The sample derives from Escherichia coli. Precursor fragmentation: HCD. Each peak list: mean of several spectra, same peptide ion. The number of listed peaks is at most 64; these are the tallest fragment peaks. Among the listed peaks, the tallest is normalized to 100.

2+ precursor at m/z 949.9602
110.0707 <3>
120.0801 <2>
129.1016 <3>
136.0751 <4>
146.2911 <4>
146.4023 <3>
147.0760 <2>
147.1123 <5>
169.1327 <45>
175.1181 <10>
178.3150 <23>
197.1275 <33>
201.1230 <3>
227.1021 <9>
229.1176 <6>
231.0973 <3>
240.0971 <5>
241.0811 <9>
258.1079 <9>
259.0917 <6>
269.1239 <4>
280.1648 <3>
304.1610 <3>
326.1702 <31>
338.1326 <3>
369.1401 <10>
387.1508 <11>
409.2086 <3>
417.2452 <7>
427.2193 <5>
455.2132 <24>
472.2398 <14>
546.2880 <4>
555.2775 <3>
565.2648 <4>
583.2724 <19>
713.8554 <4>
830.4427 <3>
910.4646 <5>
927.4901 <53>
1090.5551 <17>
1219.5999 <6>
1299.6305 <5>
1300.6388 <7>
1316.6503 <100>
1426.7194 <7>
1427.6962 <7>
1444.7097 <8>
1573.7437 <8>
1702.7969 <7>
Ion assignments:
  175.12 y1
  304.16 y2
  417.25 y3
  546.29 y4
  830.44 y7
  927.49 y8
  1090.56 y9
  1219.60 y10
  1316.65 y11
  1444.71 y12
  1573.74 y13
  1702.80 y14
  197.13 b2
  326.17 b3
  455.21 b4
  583.27 b5
  910.46 y8-NH3
  1299.63 y11-NH3
  1427.70 y12-NH3
  713.86 y12-H2O 2+
  565.26 b5-H2O
  169.13 a2
  427.22 a4
  555.28 a5
  201.12 internal-VE-CO
  227.10 internal-PE
  229.12 internal-VE
  231.10 internal-EE-CO
  240.10 internal-EQ-H2O
  241.08 internal-EE-H2O
  258.11 internal-EQ
  259.09 internal-EE
  269.12 internal-PGN
  369.14 internal-EEQ-H2O
  387.15 internal-EEQ
  136.08 immonium Y
  1300.64 y11-NH3 isotope
Top hit: PVEEQPEYPGNLELER, almost certain
Formula: C83H127N21O30; Theoretical neutral mass: 1897.9058 Da; Bond coverage: 12 of 15; Organism: Escherichia coli; Order not shown by the fragments: P1-V2, G10-L12